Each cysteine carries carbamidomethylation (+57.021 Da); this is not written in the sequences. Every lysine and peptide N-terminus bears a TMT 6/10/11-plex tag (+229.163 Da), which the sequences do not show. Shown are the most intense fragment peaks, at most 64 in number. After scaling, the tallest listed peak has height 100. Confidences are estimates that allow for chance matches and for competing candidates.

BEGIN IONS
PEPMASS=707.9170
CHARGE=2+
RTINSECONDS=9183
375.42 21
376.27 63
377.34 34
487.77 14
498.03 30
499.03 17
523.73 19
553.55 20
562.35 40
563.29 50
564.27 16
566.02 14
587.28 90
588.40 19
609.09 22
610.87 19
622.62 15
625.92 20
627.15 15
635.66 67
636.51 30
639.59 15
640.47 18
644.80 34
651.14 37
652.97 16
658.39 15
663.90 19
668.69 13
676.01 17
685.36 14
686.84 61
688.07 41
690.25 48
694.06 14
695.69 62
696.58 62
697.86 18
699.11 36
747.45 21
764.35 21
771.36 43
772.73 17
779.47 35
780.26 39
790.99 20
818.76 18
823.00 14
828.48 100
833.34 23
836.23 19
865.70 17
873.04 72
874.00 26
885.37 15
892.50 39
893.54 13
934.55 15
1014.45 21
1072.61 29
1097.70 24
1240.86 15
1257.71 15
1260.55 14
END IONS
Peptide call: LEDALWGLIR
Certainty: 95%
Other candidates: none in contention
PTMs: only the fixed ones | Elemental formula: C63[13C]4H108N15[15N]O17 | Monoisotopic mass: 1413.8183 Da | Intensity explained: 21% | Backbone bonds with an ion: 6 of 9 | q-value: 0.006 | Taxon: Paratrimastix pyriformis | Neutral mass: 1413.819 Da | Order taken from the database: E2-D3, W6-G7
Ions assigned: y7 (828.48); y9 (1072.61); b3 (587.28); b4 (658.39); b5 (771.36); b7 (1014.45); b9 (1240.86); b4-H2O (640.47); p-H2O++ (699.11); b3 isotope (588.40)

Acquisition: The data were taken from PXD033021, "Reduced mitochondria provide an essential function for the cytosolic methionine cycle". The sample was taken from Paratrimastix pyriformis. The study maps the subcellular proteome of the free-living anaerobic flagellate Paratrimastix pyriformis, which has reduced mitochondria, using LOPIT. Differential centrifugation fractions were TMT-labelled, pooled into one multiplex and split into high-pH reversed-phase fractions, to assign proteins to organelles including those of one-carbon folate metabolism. Experimental condition: material: cells; tmt channels: differential centrifugation subcellular fractions (LOPIT). Digestion: trypsin. Which instrument and fragmentation? Orbitrap Fusion and CID. The fragment scans are low resolution (about ±0.5 m/z).